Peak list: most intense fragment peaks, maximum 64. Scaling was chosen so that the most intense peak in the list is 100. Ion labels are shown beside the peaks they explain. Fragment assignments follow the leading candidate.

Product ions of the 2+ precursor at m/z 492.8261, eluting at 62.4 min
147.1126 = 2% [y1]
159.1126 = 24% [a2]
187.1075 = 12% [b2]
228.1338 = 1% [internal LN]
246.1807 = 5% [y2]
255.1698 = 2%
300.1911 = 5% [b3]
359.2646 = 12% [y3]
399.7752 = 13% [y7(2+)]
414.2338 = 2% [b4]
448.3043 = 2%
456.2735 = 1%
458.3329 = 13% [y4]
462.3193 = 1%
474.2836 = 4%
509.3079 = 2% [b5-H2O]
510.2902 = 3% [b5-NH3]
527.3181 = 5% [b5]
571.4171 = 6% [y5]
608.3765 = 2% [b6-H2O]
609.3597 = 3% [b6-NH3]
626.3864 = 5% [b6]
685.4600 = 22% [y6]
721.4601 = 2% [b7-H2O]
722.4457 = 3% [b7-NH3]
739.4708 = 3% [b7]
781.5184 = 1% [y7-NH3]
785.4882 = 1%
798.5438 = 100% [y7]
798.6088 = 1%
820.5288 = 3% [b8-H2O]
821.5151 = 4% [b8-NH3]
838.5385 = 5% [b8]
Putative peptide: SVLNLVIVK, 99%
Modified residues: none; Theoretical neutral mass: 983.6379 Da; Explained intensity: 95%; Bonds covered: 7 of 8; Species: Homo sapiens; Stretches of unproven order: S1-V2

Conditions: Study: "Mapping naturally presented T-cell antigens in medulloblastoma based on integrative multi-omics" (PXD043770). The sample is from Homo sapiens. Sample details: material: brain tumor tissue; clinical group: medulloblastoma; extract: HLA class I immunoprecipitation (W6/32). The experiment did not involve protease digestion of the sample. The peptide ions were fragmented by CID; the mass spectrometer was Orbitrap Fusion Lumos.